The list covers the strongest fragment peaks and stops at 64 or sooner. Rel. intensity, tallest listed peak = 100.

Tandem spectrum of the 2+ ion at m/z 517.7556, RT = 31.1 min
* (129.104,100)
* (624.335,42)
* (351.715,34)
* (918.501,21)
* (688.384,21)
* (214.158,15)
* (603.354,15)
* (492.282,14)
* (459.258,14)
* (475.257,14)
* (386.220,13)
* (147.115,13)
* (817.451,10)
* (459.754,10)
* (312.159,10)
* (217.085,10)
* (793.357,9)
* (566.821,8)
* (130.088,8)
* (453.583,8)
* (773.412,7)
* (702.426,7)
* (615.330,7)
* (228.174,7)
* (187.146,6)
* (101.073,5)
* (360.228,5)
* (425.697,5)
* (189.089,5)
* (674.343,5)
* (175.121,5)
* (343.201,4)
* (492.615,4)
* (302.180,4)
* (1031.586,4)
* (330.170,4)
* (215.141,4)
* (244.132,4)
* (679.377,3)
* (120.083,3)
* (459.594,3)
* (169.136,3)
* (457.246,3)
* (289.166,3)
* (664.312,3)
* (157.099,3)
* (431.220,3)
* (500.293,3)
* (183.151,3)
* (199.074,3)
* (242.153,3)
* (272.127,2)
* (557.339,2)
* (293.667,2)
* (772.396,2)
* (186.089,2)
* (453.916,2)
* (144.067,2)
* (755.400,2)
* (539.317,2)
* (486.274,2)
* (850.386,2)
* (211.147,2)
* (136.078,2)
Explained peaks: 101.073 (a1), 136.078 (immonium Y), 175.121 (y1), 214.158 (a2), 242.153 (b2), 289.166 (y2), 343.201 (a3), 386.220 (y3), 664.312 (y5), 793.357 (y6)
Likeliest peptide: [Carbamidomethyl]-AIEYDPNR (about even)

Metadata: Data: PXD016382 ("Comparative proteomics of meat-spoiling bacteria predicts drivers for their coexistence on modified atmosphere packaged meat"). Sample details: material: bacterial cells; medium: meat simulation medium; time: exponential growth phase. Protease: trypsin. These are HCD spectra acquired on Q Exactive HF-X.